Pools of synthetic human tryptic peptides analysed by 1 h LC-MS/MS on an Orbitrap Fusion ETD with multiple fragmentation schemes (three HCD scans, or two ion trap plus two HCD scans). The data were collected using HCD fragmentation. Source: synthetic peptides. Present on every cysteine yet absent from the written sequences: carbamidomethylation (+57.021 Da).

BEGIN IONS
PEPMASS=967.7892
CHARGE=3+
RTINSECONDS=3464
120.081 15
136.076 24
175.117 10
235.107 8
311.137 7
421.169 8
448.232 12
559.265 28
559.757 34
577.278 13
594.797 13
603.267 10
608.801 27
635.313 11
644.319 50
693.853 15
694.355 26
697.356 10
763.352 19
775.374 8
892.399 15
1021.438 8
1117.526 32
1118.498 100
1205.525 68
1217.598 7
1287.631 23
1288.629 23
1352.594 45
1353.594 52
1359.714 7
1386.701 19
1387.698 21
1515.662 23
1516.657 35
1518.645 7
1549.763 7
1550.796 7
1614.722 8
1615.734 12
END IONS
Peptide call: ESRPGAVSFADVAVYFSPEEWECLR - almost certain
Intensity explained: 87% | Backbone bonds with an ion: 14 of 24 | Neutral mass: 2900.346 Da | Order taken from the database: E1-V7, S8-D11, C23-L24
Annotation:
* 120.081 = imm F
* 136.076 = imm Y
* 175.117 = y1
* 235.107 = internal SF
* 311.137 = internal YF
* 421.169 = internal SFAD
* 448.232 = y3
* 559.265 = b11++
* 577.278 = y4
* 603.267 = y9++
* 608.801 = b12++
* 635.313 = b13-H2O++
* 644.319 = b13++
* 693.853 = b14++
* 697.356 = b7
* 763.352 = y5
* 892.399 = y6
* 1021.438 = y7
* 1117.526 = b11
* 1118.498 = y8
* 1205.525 = y9
* 1287.631 = b13
* 1288.629 = b13 iso1
* 1352.594 = y10
* 1353.594 = y10 iso1
* 1386.701 = b14
* 1387.698 = b14 iso1
* 1515.662 = y11
* 1516.657 = y11 iso1
* 1549.763 = b15
* 1614.722 = y12
* 1615.734 = y12 iso1